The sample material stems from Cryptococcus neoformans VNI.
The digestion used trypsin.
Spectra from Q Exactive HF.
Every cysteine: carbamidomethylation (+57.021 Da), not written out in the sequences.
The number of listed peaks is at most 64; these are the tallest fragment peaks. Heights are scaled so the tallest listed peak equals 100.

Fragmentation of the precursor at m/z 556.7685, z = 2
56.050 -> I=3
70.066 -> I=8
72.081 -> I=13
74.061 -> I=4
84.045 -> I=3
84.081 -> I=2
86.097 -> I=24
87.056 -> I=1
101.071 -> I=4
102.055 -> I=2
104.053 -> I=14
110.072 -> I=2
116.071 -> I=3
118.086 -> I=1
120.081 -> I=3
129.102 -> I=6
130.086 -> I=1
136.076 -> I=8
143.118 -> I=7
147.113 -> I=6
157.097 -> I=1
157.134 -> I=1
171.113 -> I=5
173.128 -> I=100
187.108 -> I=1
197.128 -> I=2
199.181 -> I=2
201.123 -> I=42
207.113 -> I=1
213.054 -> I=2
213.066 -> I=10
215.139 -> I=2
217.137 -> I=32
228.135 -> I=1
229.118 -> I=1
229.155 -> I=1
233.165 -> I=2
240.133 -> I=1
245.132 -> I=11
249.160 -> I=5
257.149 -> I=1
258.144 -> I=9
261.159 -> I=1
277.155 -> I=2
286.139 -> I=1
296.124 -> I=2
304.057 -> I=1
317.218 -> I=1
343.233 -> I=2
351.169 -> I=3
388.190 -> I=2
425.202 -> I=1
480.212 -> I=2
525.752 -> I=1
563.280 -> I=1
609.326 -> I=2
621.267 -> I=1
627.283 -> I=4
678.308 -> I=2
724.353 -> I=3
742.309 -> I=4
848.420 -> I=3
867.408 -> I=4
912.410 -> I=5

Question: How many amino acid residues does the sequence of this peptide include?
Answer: It has 10 residues.

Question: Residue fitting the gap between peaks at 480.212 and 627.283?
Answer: The residue mass of phenylalanine (F) is 147.068, which matches the gap of 147.071.

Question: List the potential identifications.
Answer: {"TVGLDFEGM[+15.9949]K": "99%"}

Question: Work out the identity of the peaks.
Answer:
72.081  immonium V
74.061  a1
84.045  immonium E-H2O
84.081  immonium K-NH3
86.097  immonium L/I
102.055  immonium E
104.053  immonium M
120.081  immonium F
129.102  y1-H2O
130.086  y1-NH3
143.118  internal-GL-CO
147.113  y1
157.097  internal-VG
171.113  internal-GL
173.128  a2
201.123  b2
229.118  internal-LD
240.133  b3-H2O
258.144  b3
286.139  internal-GLD
351.169  y3
480.212  y4
563.280  y5-CH4SO
627.283  y5
678.308  y6-CH4SO
742.309  y6
848.420  y8-CH4SO
912.410  y8